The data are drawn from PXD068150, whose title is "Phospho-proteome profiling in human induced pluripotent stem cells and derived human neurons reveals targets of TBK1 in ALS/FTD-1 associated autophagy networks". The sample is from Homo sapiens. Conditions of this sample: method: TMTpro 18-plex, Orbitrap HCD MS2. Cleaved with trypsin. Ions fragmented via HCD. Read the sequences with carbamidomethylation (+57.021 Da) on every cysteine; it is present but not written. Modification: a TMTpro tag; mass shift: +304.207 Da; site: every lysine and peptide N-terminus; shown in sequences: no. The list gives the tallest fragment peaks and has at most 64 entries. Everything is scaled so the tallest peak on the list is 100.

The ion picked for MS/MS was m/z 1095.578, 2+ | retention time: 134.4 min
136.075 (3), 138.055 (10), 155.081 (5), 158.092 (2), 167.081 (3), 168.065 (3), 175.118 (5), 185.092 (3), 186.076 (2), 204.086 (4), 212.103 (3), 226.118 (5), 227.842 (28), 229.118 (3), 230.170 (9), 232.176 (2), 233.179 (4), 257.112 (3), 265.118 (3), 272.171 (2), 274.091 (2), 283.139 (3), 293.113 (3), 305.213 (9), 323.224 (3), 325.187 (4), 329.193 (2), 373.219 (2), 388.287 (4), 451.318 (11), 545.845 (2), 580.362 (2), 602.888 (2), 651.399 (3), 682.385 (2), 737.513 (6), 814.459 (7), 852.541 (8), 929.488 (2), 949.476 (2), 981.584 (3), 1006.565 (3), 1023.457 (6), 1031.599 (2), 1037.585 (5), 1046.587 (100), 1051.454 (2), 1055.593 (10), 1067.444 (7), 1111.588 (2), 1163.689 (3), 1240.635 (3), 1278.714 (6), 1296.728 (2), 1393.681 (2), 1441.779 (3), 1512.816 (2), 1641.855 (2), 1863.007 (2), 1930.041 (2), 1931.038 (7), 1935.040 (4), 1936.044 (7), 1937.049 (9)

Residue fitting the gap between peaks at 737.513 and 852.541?
They sit 115.028 apart, and that matches aspartate (D) (residue mass 115.027).

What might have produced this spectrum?
#1 KDELS[Phospho]DYAEK (secure, 99%)

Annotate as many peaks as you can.
136.075 (immonium Y), 305.213 (whole tag), 451.318 (y1), 580.362 (y2), 651.399 (y3), 737.513 (b1), 814.459 (y4), 852.541 (b2), 929.488 (y5), 981.584 (b3), 1046.587 (p-H3PO4++), 1111.588 (y7-H3PO4), 1163.689 (b5-H3PO4), 1240.635 (y8-H3PO4), 1278.714 (b6-H3PO4), 1441.779 (b7-H3PO4), 1512.816 (b8-H3PO4), 1641.855 (b9-H3PO4)

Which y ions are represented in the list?
y1, y2, y3, y4 and y5.

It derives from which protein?
Transcriptional regulator ATRX (ATRX, P46100), residues 1057 to 1066.

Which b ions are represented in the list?
b1, b2 and b3.